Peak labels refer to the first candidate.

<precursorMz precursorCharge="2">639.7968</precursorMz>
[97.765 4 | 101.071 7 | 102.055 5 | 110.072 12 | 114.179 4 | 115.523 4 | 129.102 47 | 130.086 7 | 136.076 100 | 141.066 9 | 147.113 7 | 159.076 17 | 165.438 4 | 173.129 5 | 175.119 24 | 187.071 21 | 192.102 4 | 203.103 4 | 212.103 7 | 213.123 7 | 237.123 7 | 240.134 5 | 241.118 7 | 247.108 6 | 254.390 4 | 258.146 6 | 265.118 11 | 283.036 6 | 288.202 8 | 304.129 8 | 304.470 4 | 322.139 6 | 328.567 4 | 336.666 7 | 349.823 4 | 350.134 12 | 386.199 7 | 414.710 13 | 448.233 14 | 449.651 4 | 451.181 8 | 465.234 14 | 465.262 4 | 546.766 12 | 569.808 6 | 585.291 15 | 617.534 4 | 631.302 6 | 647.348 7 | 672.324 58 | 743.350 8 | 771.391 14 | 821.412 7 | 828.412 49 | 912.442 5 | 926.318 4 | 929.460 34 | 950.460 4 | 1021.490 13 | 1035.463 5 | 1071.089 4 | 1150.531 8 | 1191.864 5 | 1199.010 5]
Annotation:
mz,ion
102.055,immonium E
110.072,immonium H
136.076,immonium Y
159.076,a2
175.119,y1
187.071,b2
237.123,int(YT-CO)
240.134,int(TGV-H2O)
247.108,int(YT-H2O)
258.146,int(TGV)
265.118,int(YT)
288.202,y2
322.139,a3
336.666,y5++
350.134,b3
386.199,y6++
414.710,y7++
448.233,y3
451.181,b4
465.234,y8++
546.766,y9++
585.291,y4
672.324,y5
771.391,y6
828.412,y7
912.442,y8-NH3
929.460,y8
Putative IDs: {"GEYTGVSHC[+57.0215]LR": "near certain"}
PTMs: carbamidomethylation on C9; Monoisotopic mass: 1277.5823 Da; Mass error: -2.5 ppm; Explained intensity: 66%; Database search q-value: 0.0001; Protein: Mitochondrial dicarboxylate carrier (SLC25A10, A0A671YT61); Location: 234-244; Taxon: Sparus aurata

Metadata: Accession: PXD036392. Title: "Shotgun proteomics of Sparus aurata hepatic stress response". The sample was sourced from Sparus aurata. Sample details: material: liver; trial: net handling; time: 45 days. Protein digestion was performed with trypsin. Tandem mass spectra were obtained on Q Exactive.